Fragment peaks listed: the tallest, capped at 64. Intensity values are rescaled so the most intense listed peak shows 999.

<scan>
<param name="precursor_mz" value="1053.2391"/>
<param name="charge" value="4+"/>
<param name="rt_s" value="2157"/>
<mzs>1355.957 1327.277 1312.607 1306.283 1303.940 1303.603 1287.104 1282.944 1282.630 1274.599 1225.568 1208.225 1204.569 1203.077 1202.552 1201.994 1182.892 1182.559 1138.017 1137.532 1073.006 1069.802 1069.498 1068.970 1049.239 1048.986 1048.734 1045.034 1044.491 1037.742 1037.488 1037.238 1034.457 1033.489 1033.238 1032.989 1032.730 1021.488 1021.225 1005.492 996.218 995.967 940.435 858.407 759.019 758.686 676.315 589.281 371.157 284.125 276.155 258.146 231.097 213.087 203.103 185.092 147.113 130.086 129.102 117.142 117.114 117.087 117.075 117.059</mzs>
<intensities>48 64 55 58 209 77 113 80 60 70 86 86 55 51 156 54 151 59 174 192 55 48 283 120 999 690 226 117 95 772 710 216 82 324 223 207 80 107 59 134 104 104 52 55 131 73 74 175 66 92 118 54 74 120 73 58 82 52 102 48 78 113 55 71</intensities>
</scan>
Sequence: ETASFEALRPSSDM[Oxidation]VGLEHAFNLATRENEEWSPSEEK - 90%
Modifications: oxidation on M14; Elemental formula: C180H273N49O66S; Theoretical neutral mass: 4208.9233 Da; Mass error: +0.9 ppm; Intensity explained: 63%; Backbone bonds with an ion: 16 of 36; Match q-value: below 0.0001; Protein match: 30S ribosomal protein S1 (Amuc_0247, B2UME1); Residues: 526-562; Species: Akkermansia muciniphila; Observed mass: 4208.927 Da
Annotated peaks: 129.102 is y1-H2O | 130.086 is y1-NH3 | 147.113 is y1 | 185.092 is int. PS | 203.103 is y3^2 | 213.087 is b2-H2O | 231.097 is b2 | 258.146 is y2-H2O | 276.155 is y2 | 284.125 is b3-H2O | 371.157 is b4-H2O | 589.281 is y5 | 676.315 is y6 | 758.686 is y19^3 | 759.019 is y19^3+i | 858.407 is y22^3 | 940.435 is y24^3 | 1005.492 is b9 | 1033.489 is y17^2 | 1037.238 is precursor-CH4SO^4 | 1037.488 is b19^2 | 1048.734 is precursor-H2O^4 | 1048.986 is precursor-NH3^4 | 1049.239 is precursor-NH3^4+i | 1073.006 is b20^2 | 1137.532 is y19^2 | 1138.017 is b21-NH3^2 | 1182.559 is y31^3 | 1182.892 is y31^3+i | 1225.568 is y32^3 | 1274.599 is y33^3 | 1287.104 is y22^2 | 1303.603 is y34^3 | 1303.940 is y34^3+i | 1327.277 is y35^3

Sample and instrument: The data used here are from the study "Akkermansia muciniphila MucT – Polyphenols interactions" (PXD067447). Sample origin: Akkermansia muciniphila ATCC BAA-835. Conditions of this sample: strain: MucT (ATCC BAA-835); material: cells; medium: basal medium; treatment: vehicle control; time: 21 h. Protease: trypsin. Peptides were fragmented with HCD and the spectra were recorded on Orbitrap Exploris 480.